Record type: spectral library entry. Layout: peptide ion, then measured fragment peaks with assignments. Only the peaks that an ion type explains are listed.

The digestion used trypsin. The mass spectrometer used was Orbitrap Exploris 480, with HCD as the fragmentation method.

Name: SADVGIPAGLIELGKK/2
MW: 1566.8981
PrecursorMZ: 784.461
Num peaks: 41
129.103 3 y1-H2O
131.082 3 a2
143.119 2 internal-GI-CO
147.113 1 y1
159.078 5 b2
171.113 1 internal-GI
187.109 3 internal-DV-CO
215.104 2 internal-DV
242.152 4 internal-AGL
256.094 1 b3-H2O
270.183 2 internal-VGI
272.127 5 internal-DVG
274.105 28 b3
286.142 1 internal-ADV
332.232 2 y3
339.205 3 internal-GIPA
343.164 2 internal-ADVG
345.179 6 a4
355.162 3 b4-H2O
373.173 5 b4
402.201 4 a5
412.185 20 b5-H2O
428.254 2 internal-ELGK
430.195 36 b5
445.316 4 y4
452.289 2 internal-PAGLI
513.325 9 y10^2
515.286 9 a6
525.271 7 b6-H2O
543.280 14 b6
569.866 1 y11^2
574.361 5 y5
581.335 5 internal-PAGLIE
687.441 2 y6
800.520 1 y7
857.549 5 y8
1007.637 2 y10-H2O
1025.641 100 y10
1138.726 4 y11
1195.749 15 y12
1196.754 15 y12 13C
Estimated confidence: 0.99

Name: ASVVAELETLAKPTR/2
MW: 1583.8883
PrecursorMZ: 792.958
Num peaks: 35
175.120 7 y1
187.107 4 internal-SV
199.109 4 internal-PT
240.136 55 b3-H2O
258.147 33 b3
286.179 7 internal-SVV
329.221 9 a4
339.205 8 b4-H2O
357.216 24 b4
373.223 46 y3
400.259 5 a5
410.242 7 b5-H2O
428.252 8 b5
501.316 23 y4
539.284 12 b6-H2O
557.296 9 b6
570.327 4 y10-H2O^2
572.353 31 y5
579.333 8 y10^2
614.856 20 y11^2
652.364 6 b7-H2O
664.385 23 y12^2
685.438 16 y6
713.917 13 y13^2
784.453 9 p-NH3^2
786.489 35 y7
799.430 5 b8
898.505 5 y8-NH3
915.530 64 y8
995.537 7 b10-H2O
1028.619 49 y9
1140.621 9 y10-NH3
1157.656 58 y10
1228.699 100 y11
1327.773 32 y12
Estimated confidence: 0.99

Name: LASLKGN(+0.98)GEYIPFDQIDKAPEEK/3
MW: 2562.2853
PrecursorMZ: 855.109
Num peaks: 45
120.082 7 immonium F
129.103 55 y1-H2O
130.087 10 y1-NH3
136.077 68 immonium Y
147.114 18 y1
157.134 10 a2
185.130 19 b2
217.135 13 internal-PF-CO
245.132 9 internal-PF
254.151 17 b3-H2O
258.147 13 y2-H2O
272.163 24 b3
276.157 21 y2
360.158 18 internal-PFD
367.237 11 b4-H2O
488.217 16 internal-PFDQ
502.254 54 y4
513.341 9 b5
520.764 8 y9-NH3^2
573.290 18 y5
586.791 8 y10^2
685.391 11 b7
699.846 11 y12-H2O^2
701.382 20 y6
708.859 92 y12^2
716.332 13 internal-PFDQID
745.379 10 b14-NH3^2
765.392 22 y13^2
816.407 37 y7
838.432 9 y14-NH3^2
871.455 50 b9
929.489 18 y8
1016.501 8 b10-H2O
1017.513 10 b10-NH3
1025.995 12 y18^2
1026.490 24 y18^2 13C
1034.523 68 b10
1057.552 8 y9
1058.562 10 y9 13C
1129.579 11 b11-H2O
1147.613 56 b11
1172.594 18 y10
1319.648 14 y11
1416.717 74 y12
1417.711 100 y12 13C
Estimated confidence: 0.95